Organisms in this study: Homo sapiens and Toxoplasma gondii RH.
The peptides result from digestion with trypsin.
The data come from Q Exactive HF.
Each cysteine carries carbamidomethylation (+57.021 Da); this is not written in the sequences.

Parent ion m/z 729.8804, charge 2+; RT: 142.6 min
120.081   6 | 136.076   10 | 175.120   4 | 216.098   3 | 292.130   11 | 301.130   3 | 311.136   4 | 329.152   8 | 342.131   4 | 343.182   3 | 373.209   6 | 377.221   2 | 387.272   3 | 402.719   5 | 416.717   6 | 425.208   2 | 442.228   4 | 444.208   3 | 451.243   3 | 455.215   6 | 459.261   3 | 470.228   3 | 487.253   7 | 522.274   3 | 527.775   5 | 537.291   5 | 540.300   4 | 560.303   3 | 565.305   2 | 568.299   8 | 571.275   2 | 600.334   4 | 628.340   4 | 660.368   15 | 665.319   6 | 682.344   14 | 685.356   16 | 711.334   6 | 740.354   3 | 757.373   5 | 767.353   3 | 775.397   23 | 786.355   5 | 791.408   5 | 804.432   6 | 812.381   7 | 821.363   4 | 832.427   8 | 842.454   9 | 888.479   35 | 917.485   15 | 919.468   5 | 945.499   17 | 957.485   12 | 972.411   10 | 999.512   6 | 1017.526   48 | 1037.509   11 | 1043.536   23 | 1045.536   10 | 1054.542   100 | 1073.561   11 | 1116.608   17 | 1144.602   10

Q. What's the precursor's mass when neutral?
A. With 1.00728 as the proton mass, (m/z − 1.00728) × 2 = 1457.746 Da.

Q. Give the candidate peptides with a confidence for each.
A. [+42.0106]-ATNLEIDSADVIR
Estimated probability: 99%

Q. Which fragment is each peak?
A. 175.120 y1, 311.136 b3-H2O, 329.152 b3, 387.272 y3, 425.208 b4-NH3, 442.228 b4, 571.275 b5, 660.368 y6, 775.397 y7, 888.479 y8, 999.512 y9-H2O, 1017.526 y9

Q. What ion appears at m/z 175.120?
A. The signal at m/z 175.120 corresponds to y1, namely the last residue (R), charge 1+.